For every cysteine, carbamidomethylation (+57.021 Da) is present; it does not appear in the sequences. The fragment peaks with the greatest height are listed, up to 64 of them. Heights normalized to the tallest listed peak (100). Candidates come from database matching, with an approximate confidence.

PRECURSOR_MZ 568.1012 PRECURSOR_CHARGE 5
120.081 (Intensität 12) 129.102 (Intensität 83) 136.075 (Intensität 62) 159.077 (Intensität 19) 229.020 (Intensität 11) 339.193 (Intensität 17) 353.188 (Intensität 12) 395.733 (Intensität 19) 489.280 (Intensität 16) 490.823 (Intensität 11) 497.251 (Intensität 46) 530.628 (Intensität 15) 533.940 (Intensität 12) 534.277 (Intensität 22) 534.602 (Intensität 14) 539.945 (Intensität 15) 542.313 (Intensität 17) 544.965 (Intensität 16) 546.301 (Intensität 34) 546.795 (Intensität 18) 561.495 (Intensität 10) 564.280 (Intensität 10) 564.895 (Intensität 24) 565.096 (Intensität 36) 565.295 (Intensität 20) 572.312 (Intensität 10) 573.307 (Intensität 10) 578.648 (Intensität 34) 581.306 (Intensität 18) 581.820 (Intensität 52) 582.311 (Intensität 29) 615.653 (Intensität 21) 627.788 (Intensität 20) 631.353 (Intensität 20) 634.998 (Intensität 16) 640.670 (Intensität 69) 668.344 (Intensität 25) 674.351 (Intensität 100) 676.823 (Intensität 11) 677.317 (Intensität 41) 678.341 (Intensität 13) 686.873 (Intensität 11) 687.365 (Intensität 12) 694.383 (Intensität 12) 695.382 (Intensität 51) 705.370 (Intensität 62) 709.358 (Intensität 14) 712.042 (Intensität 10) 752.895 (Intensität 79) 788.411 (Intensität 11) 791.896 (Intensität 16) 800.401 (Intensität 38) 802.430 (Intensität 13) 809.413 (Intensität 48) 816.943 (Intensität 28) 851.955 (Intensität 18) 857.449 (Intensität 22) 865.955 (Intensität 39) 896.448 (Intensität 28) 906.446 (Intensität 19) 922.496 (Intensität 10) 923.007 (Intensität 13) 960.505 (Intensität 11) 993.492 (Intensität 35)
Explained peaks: 581.306 y4 | 694.383 y5 +I | 809.413 y6 +D | 896.448 y7 +S | 993.492 y8 +P | 497.251 y8^2+ | 709.358 b12^2+ | 539.945 b14^3+ +IS | 865.955 b15^2+ +L | 922.496 b16^2+ +L | 129.102 y1-18 | 564.280 y4-17 | 800.401 b14-18^2+ | 857.449 b15-17^2+ | 136.075 Y immonium
First choice: KSRSEQLTDRSEISLLPSDIDRYK
Estimated confidence: high, 90%
Modified residues: none | Chemical formula: C120H202N36O43 | Monoisotopic mass: 2835.4726 Da | Explained intensity: 29% | Neutral mass: 2835.470 Da | Order taken from the database: K1-E12, I13-S14, D21-K24

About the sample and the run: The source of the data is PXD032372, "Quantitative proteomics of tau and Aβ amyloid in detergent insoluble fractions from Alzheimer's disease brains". Sample organism: Homo sapiens. Conditions of this sample: material: frontal cortex; clinical group: Alzheimer's disease. The protein sample was treated with Lys-N for digestion. Acquisition: HCD on Orbitrap Eclipse.